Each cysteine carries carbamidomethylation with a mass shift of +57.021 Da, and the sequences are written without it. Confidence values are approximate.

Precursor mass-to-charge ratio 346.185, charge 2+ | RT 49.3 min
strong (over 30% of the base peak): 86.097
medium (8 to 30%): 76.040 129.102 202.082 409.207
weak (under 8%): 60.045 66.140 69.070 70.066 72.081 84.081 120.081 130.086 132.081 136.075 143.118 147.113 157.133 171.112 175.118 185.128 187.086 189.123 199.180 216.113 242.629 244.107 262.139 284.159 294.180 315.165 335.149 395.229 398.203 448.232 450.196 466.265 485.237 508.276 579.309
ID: SNITSLG (very likely, 95%)
Modified residues: none; Stretches of unproven order: S1-N2, T4-S5
Identified fragments: 86.10 (immonium L/I); 202.08 (b2); 76.04 (y1); 315.17 (b3); 60.05 (a1); 171.11 (y2-H2O); 189.12 (y2); 398.20 (b4-H2O); 485.24 (b5-H2O)

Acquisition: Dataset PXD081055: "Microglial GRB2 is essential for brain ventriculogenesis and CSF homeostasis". The sample derives from Mus musculus. Sample conditions: material: whole brain; genotype: microglia-specific Grb2 knockout (Cx3cr1-Cre Grb2 fl/fl); health: hydrocephalus. The protease used was trypsin. Instrument: Q Exactive Plus; fragmentation: HCD.